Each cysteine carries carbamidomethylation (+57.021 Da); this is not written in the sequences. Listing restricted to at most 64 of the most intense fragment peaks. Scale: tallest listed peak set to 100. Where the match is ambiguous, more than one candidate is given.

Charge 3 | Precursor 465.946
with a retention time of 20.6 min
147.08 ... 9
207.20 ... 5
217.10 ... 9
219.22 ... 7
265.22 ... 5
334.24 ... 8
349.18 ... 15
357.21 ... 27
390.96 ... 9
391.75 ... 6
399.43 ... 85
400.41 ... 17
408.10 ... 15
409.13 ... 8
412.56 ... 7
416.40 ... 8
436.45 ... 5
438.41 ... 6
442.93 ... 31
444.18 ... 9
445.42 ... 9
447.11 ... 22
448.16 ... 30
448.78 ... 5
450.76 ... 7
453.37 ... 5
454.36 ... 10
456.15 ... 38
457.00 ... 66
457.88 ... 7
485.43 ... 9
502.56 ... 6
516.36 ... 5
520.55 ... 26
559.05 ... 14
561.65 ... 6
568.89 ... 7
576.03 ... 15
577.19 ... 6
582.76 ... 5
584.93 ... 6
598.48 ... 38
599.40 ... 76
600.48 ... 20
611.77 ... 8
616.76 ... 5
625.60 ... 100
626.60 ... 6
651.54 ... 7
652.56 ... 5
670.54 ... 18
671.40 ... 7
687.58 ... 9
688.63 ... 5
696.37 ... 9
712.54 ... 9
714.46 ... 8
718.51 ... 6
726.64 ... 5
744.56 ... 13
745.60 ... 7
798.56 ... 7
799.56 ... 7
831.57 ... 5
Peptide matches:
- RAEIEAKLKPIQ, probability 99%
Modifications: none | Backbone bonds with an ion: 7 of 11 | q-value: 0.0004 | From protein: Putative ring-cleaving dioxygenase MhqA (mhqA, O34689) | Residues the ladder does not order: R1-A2, E3-E5, K9-P10
Annotation:
625.60 → b11^2
399.43 → y7^2
599.40 → b5
456.15 → b8^2
598.48 → y5
357.21 → b3 or y3
520.55 → y9^2 or b9^2
600.48 → b5 isotope
670.54 → b6
576.03 → y10-H2O^2
147.08 → y1
485.43 → y4
798.56 → b7
671.40 → b6 isotope
568.89 → b10^2
584.93 → y10^2
453.37 → b4-NH3
726.64 → y6

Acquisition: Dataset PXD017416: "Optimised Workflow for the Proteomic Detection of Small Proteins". The sample material stems from Bacillus subtilis subsp. subtilis str. 168. Sample conditions: strain: 168 trp+; material: cells (intracellular proteins); extract: Arg-C digest; method: LTQ Orbitrap Elite, CID. Fragmentation was carried out by CID. Fragment masses are of low resolution, good to about 0.5 m/z.